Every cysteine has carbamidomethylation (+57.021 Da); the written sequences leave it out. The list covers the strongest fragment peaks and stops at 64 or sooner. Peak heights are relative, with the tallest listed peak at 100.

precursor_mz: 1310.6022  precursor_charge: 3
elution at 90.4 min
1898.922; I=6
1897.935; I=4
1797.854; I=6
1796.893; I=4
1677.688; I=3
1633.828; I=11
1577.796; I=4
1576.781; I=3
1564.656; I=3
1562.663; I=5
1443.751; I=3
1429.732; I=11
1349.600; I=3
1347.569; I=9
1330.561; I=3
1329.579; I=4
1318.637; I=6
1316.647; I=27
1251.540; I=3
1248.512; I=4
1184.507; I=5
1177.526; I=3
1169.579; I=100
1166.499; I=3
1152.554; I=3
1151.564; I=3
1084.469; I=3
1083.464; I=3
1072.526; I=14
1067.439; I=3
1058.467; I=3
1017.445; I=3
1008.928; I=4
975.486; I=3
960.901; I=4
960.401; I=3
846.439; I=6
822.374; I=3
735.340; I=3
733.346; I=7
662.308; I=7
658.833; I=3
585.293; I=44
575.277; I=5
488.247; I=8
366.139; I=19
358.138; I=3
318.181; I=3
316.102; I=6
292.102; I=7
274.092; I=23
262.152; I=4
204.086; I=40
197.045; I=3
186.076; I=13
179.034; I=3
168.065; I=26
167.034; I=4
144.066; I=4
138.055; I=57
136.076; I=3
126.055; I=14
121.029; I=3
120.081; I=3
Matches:
1. VPADHSQSCTTYSQN[+0.9840]NQLTYGFLFPPELASSPESR - moderate, 75%
2. VPADHSQSCTTYSQNN[+0.9840]QLTYGFLFPPELASSPESR - very weak, 10%
3. VPADHSQSCTTYSQ[+0.9840]NNQLTYGFLFPPELASSPESR - very weak, 5%
4. VPADHSQSCTTYSQNNQ[+0.9840]LTYGFLFPPELASSPESR - very weak, 5%
Too few site-determining ions to place the modification firmly.
Measured neutral mass: 3928.785 Da
Interpreted peaks for the first candidate: 1169.579 y11; 585.293 y11^2; 1316.647 y12; 1072.526 y10; 1429.732 y13; 1633.828 y15; 1347.569 b12; 488.247 y4; 662.308 y6; 733.346 y7; 846.439 y8; 1184.507 b11; 1562.663 b14; 575.277 y5; 1796.893 y16; 262.152 y2; 960.901 b17^2 iso1; 1577.796 y14 iso1; 1897.935 y17; 1329.579 b12-H2O; 735.340 b7; 1058.467 b19-H2O^2; 1576.781 y14; 1330.561 b12-NH3; 1152.554 y11-NH3; 1166.499 b11-H2O; 1084.469 b10 iso1; 318.181 int GFL; 136.076 imm Y; 822.374 b8; 1083.464 b10; 358.138 int QN[+0.9840]N; 658.833 y12^2; 960.401 b17^2; 1151.564 y11-H2O; 975.486 y9; 120.081 imm F; 1177.526 b21^2; 1677.688 b15

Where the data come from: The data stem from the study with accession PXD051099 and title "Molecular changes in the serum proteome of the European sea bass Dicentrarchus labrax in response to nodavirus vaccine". The sample derives from Dicentrarchus labrax. The sample: material: blood serum. Protease for the digest: trypsin. Recorded on Orbitrap Exploris 480.